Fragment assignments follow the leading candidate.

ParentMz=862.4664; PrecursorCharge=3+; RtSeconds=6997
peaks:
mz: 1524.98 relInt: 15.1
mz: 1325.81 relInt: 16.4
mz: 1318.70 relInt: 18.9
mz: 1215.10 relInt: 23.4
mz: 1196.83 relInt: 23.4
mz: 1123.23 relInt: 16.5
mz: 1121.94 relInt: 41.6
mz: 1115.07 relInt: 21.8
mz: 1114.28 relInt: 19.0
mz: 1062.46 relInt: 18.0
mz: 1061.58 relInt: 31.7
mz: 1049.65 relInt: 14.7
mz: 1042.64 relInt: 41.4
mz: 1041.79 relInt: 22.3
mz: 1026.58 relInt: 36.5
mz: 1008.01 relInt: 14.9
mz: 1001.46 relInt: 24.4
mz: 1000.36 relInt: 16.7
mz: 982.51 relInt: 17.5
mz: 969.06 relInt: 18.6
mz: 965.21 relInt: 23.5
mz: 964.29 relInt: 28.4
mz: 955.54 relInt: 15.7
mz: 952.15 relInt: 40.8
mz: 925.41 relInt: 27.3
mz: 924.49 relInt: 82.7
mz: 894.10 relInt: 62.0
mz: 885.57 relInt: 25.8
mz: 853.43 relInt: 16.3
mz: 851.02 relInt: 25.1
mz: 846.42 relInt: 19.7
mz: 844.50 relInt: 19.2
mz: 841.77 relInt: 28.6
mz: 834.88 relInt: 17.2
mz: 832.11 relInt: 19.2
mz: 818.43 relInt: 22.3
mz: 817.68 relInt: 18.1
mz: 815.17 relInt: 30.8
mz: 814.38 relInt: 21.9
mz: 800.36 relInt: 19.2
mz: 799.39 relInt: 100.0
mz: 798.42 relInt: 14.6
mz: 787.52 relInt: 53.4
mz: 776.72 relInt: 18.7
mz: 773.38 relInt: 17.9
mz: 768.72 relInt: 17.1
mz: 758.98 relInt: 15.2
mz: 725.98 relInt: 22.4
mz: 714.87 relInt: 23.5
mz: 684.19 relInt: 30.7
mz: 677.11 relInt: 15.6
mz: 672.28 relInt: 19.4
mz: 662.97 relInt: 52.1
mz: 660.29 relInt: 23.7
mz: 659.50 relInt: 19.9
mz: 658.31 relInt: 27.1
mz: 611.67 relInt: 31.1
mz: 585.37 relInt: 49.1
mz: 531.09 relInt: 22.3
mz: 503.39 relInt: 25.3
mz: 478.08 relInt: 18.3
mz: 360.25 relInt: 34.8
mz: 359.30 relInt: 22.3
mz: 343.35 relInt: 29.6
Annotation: 343.35 = b1 | 359.30 = y3 | 585.37 = b3 | 658.31 = y6 | 660.29 = y12^2 | 662.97 = b11^2 | 787.52 = y7 | 799.39 = b5 | 800.36 = b5 M+1 | 894.10 = y17^2 | 924.49 = y8 | 925.41 = y8 M+1 | 955.54 = b7 | 1000.36 = b17^2 | 1001.46 = y19^2 | 1026.58 = b8 | 1049.65 = b18^2 | 1061.58 = y9 | 1062.46 = y9 M+1 | 1114.28 = b19^2 | 1121.94 = y21^2 | 1318.70 = y12 | 1524.98 = b13
Assignment: [+229.1629]-LLEVN[+0.9840]GVALQGAEHHEAVEALR, probability 0.98
Calculated mass: 2584.3812 Da
Mass error: -1.5 ppm
Share of listed intensity explained: 47%
Taxon: Homo sapiens
Order not shown by the fragments: L2-E3, V4-N5, G6-V7, L9-Q10, A12-E13, A20-R22

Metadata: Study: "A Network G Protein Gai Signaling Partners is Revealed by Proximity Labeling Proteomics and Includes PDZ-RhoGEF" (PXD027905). The sample originates from Homo sapiens. Enzyme used for proteolysis: trypsin. For these measurements the instrument was Orbitrap Fusion and fragmentation was done by CID. Fragment masses are of low resolution, good to about 0.5 m/z.